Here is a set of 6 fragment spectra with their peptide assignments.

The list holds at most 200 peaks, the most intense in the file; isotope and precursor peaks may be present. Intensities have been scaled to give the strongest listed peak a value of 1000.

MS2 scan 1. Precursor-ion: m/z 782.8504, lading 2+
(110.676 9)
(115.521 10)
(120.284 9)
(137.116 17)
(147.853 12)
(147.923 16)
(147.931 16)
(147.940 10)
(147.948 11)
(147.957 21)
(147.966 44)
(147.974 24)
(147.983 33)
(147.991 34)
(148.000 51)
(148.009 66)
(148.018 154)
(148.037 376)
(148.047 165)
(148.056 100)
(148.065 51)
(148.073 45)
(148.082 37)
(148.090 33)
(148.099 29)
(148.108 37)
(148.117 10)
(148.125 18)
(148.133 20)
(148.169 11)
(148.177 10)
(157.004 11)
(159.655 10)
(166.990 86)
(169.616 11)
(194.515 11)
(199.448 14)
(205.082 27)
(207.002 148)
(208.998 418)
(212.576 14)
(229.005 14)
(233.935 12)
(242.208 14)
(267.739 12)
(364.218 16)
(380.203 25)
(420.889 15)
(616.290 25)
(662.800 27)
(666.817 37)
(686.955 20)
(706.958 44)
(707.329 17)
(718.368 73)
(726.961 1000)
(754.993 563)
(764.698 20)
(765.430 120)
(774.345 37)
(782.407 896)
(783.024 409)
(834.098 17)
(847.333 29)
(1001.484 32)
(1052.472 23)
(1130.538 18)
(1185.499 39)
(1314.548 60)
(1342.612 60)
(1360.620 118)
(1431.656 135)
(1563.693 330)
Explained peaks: y2 = 205.082, b3 = 380.203, b11^2+ = 616.290, b13-18^2+ = 707.329, b6 = 718.368, prec-17^2+ = 774.345, y8 = 847.333, b9 = 1001.484, b10 = 1130.538, y11 = 1185.499, y12 = 1314.548, b12-18 = 1342.612, b12 = 1360.620, b13 = 1431.656
Ranked matches: {"NK[Label:13C(6)15N(2)]ESK[Label:13C(6)15N(2)]DPADETEAD": "85%"}
Calculated monoisotopic mass: 1563.6871 Da
Bonds covered: 8 of 13
Measured neutral mass: 1563.686 Da

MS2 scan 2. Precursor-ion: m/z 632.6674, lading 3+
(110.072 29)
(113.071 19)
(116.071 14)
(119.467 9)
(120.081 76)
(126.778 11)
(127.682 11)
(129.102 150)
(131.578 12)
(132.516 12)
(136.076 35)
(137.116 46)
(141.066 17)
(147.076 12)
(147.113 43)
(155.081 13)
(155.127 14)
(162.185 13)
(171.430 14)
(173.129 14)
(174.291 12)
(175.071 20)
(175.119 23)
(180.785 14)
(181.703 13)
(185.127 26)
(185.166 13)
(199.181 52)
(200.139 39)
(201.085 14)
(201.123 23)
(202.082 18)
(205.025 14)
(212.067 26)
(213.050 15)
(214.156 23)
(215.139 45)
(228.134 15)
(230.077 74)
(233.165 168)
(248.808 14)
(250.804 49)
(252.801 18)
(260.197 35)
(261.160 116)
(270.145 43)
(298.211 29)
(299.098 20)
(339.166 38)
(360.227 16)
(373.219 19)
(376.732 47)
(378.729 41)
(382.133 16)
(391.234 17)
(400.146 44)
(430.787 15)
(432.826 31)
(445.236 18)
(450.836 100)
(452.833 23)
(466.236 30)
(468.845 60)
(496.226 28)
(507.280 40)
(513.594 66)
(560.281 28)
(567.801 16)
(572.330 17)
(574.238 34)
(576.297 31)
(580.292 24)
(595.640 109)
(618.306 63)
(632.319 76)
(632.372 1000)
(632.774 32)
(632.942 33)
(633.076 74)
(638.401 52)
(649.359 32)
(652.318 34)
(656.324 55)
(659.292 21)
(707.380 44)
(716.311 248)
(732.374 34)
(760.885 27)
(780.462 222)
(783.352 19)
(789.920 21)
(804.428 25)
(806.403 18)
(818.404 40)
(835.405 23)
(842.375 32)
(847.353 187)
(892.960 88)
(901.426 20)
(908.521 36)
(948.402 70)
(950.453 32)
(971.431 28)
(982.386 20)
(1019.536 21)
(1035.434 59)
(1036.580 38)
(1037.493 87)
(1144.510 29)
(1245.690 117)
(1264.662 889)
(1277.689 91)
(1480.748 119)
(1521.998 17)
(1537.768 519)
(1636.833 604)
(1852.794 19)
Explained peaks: imm H = 110.072, y1-18 = 129.102, a2 = 147.076, y1 = 147.113, b2 = 175.071, y2 = 260.197, b3-18 = 270.145, b6 = 618.306, y6 = 638.401, y15^2+ = 804.428, b16^2+ = 818.404, b9 = 901.426, b11 = 1144.510, y12 = 1277.689
Ranked matches: {"SSLKSDPEGENIHAGLLK via the M+1 peak": "85%"}
Calculated monoisotopic mass: 1893.9796 Da
Bonds covered: 8 of 17
Measured neutral mass: 1894.980 Da (M+1 peak)

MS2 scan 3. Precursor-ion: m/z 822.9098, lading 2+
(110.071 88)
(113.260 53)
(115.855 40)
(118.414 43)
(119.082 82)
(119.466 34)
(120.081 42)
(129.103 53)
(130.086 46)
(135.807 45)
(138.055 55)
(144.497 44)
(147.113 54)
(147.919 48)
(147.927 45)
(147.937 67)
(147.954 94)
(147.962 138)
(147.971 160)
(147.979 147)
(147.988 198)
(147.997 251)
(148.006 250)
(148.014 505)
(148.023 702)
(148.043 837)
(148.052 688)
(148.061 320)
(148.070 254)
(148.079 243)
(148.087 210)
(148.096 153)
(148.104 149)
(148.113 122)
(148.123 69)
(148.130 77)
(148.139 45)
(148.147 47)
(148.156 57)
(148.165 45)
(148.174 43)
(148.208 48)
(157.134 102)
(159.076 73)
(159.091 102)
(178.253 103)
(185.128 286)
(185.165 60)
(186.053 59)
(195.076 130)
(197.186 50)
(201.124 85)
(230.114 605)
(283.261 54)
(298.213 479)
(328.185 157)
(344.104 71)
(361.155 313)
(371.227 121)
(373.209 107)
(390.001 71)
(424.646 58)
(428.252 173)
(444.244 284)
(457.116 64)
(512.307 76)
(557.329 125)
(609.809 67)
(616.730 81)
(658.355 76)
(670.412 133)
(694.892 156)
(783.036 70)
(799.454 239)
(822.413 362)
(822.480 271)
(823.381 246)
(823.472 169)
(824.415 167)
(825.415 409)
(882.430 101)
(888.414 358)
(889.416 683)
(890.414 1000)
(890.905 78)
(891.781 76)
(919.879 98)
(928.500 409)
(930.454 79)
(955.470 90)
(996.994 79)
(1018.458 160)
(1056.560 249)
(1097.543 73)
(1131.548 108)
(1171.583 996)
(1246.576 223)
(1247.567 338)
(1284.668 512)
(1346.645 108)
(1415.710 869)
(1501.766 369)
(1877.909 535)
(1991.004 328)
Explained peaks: y1 = 185.128, b2 = 230.114, int. LLA = 298.213, b3 = 361.155, y3 = 373.209, y4 = 444.244, y5 = 557.329, y6 = 670.412, y7 = 799.454, y8 = 928.500, y9 = 1056.560, y10 = 1171.583, y11 = 1284.668, y12 = 1415.710
Ranked matches: {"TQMLDQEELLASTR[Label:13C(6)15N(4)]": "99%"}
Calculated monoisotopic mass: 1643.8064 Da
Bonds covered: 11 of 13
Measured neutral mass: 1643.805 Da

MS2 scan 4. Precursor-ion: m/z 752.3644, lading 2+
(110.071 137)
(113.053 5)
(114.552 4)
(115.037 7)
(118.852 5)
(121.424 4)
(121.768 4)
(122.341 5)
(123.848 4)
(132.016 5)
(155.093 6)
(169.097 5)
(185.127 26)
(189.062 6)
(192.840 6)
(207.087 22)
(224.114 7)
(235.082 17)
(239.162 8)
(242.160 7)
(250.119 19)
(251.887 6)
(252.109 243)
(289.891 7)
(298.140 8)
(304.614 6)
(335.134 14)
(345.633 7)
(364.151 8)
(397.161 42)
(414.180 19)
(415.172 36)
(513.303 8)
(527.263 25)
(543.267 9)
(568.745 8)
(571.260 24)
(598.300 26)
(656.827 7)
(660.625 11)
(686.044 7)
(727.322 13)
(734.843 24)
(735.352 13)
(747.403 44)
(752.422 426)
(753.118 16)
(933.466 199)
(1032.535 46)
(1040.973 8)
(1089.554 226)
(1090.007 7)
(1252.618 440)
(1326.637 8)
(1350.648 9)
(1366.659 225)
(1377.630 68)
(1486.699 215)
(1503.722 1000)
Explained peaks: imm H = 110.071, y1 = 185.127, a2 = 224.114, b2-17 = 235.082, b2 = 252.109, int. NYG = 335.134, int. ESF = 364.151, b3-18 = 397.161, b3 = 415.172, y4 = 513.303, a5 = 543.267, b5 = 571.260, y6 = 747.403, y8 = 933.466, y9 = 1032.535, y10 = 1089.554, y11 = 1252.618, y12 = 1366.659, prec = 1503.722
Ranked matches: {"HNYGVGESFTVQR[Label:13C(6)15N(4)]": "99%"}
Calculated monoisotopic mass: 1502.7142 Da
Bonds covered: 8 of 12
Measured neutral mass: 1502.714 Da

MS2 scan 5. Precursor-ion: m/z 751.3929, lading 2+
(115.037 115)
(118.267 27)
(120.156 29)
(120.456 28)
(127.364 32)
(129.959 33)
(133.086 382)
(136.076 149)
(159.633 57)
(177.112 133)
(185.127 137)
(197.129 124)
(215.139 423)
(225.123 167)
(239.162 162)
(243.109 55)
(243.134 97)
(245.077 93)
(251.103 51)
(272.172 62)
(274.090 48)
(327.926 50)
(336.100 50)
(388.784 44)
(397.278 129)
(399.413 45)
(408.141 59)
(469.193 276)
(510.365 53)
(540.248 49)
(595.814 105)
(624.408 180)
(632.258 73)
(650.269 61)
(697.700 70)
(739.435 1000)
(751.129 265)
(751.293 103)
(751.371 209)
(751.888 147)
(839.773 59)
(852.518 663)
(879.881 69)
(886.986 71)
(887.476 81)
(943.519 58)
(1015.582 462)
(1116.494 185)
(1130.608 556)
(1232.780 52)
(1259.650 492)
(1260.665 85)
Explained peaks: imm Y = 136.076, y1 = 185.127, a2 = 215.139, b2-18 = 225.123, b2 = 243.134, int. ED = 245.077, y3 = 397.278, int. EDY = 408.141, b4-18 = 469.193, y4 = 510.365, y5 = 624.408, b5-18 = 632.258, b5 = 650.269, y6 = 739.435, y7 = 852.518, y8 = 1015.582, y9 = 1130.608, y10 = 1259.650
Ranked matches: {"ELEDYIDNLLVR[Label:13C(6)15N(4)]": "99%"}
Calculated monoisotopic mass: 1500.7699 Da
Bonds covered: 9 of 11
Measured neutral mass: 1500.771 Da

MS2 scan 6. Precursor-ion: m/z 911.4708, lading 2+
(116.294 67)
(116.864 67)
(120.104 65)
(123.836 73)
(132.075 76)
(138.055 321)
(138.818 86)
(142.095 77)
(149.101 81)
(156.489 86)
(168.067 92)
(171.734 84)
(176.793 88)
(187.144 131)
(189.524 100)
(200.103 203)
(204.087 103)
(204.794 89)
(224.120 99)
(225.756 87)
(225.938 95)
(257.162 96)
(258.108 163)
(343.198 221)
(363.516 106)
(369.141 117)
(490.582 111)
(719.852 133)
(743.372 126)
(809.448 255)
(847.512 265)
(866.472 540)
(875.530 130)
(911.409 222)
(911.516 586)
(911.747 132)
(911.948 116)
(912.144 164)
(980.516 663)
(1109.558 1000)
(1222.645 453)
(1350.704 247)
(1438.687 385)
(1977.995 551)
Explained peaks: a2 = 187.144, int. QE = 258.108, b3 = 343.198, y7 = 809.448, y8 = 866.472, y9 = 980.516, y10 = 1109.558, y11 = 1222.645, y12 = 1350.704
Ranked matches: {"TLQEQLENGPNTQLAR[Label:13C(6)15N(4)]": "90%"}
Calculated monoisotopic mass: 1820.9256 Da
Bonds covered: 7 of 15
Measured neutral mass: 1820.927 Da

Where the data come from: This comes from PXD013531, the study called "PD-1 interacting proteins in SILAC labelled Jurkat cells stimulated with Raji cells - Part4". Material from Homo sapiens was analysed. Jurkat-PD-1-OST cells mixed with SILAC heavy (Lys8/Arg10) Raji cells plus SEE, lysed in n-dodecyl-β-maltoside, Strep-Tactin affinity purification, trypsin digestion; Orbitrap Fusion Lumos HCD data-dependent acquisition. Proteins were digested with trypsin. The instrument in this experiment was Orbitrap Fusion Lumos. Fragment peaks have been charge-reduced to 1+ wherever their charge could be determined.